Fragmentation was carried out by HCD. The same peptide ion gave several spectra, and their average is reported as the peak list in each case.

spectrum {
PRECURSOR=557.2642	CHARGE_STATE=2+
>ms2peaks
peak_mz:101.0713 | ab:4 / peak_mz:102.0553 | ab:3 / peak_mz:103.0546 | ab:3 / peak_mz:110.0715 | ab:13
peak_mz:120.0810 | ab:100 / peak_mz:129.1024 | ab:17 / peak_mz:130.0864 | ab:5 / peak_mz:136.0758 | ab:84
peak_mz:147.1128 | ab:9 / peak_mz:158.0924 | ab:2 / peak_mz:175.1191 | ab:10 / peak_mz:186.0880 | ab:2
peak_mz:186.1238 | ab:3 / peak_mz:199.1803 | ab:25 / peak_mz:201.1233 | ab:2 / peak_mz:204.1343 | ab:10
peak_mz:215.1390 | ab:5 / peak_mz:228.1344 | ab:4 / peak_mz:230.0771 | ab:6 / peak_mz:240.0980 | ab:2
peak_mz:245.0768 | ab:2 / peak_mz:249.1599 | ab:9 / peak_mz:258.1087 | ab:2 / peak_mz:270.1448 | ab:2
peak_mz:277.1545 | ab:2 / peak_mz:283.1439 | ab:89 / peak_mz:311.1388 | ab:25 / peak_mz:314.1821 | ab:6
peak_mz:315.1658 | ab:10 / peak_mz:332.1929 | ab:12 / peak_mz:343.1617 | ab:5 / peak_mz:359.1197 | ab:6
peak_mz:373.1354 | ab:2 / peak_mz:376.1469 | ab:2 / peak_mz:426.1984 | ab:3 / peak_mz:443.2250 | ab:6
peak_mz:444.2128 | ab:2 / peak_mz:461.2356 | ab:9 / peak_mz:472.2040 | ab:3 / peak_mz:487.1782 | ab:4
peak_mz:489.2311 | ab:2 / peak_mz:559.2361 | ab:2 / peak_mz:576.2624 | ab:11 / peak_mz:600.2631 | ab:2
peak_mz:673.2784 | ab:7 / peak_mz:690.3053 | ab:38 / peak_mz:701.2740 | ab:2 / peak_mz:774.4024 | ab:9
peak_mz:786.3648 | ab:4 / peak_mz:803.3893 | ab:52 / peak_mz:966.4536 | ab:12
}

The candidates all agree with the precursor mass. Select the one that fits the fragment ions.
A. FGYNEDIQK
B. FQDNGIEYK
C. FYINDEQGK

C
Matched b and y fragment ions: 2 for A, 2 for B and 9 for C.

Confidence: 99%
Identified fragments: y1 at 147.11, y2 at 204.13, y3 at 332.19, y4 at 461.24, y5 at 576.26, y6 at 690.31, y7 at 803.39, y8 at 966.45, b2 at 311.14, y1-H2O at 129.10, y1-NH3 at 130.09, y2-H2O at 186.12, y3-H2O at 314.18, y3-NH3 at 315.17, y4-H2O at 443.23, y4-NH3 at 444.21, y5-NH3 at 559.24, y6-NH3 at 673.28, y7-NH3 at 786.36, a2 at 283.14, internal-QG-CO at 158.09, internal-QG at 186.09, internal-IN at 228.13, internal-ND at 230.08, internal-EQ-H2O at 240.10, internal-DE at 245.08, internal-YI-CO at 249.16, internal-EQ at 258.11, internal-YI at 277.15, internal-IND at 343.16, internal-NDE at 359.12, internal-DEQ at 373.14, internal-INDE at 472.20, internal-NDEQ at 487.18, imm. Q at 101.07, imm. E at 102.06, imm. F at 120.08, imm. Y at 136.08